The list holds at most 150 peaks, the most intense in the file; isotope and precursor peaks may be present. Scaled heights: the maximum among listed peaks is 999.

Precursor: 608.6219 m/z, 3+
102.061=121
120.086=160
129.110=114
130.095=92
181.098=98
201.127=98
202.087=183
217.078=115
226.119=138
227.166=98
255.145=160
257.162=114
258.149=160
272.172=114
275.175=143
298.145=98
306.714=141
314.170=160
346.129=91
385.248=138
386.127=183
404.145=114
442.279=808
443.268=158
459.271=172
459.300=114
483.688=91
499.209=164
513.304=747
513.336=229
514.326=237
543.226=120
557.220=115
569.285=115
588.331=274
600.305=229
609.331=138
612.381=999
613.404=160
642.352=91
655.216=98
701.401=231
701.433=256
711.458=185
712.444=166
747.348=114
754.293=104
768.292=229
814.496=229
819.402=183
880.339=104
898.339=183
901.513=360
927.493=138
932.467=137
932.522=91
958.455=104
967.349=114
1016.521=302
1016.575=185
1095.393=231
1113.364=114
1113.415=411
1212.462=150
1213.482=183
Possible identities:
#1 GQDHC(cam)GIESEVVAGIPR 90%
Modifications: carbamidomethylation on C5
Elemental formula: C75H122N24O27S
Calculated mass: 1822.8632 Da
Share of listed intensity explained: 27%
Backbone bonds with an ion: 6 of 16
Species: Homo sapiens
Order not shown by the fragments: G1-G6, I7-E10, G14-I15, P16-R17
Explained peaks: 612.381: y(6), 442.279: y(4), 1113.415: b(10), 711.458: y(7), 255.145: y(2)-NH3, 557.220: b(10)++, 257.162: y(5)++, 272.172: y(2), 967.349: b(9)-NH3, 880.339: b(8)-NH3, 655.216: b(6), 483.688: b(9)-H2O++

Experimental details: The biological source of the sample is Homo sapiens. Experimental condition: strain: induced pluripotent stem cell line 606A1, passage 46; material: cell lysate. The peptides result from digestion with trypsin. Spectrometer: TripleTOF 5600.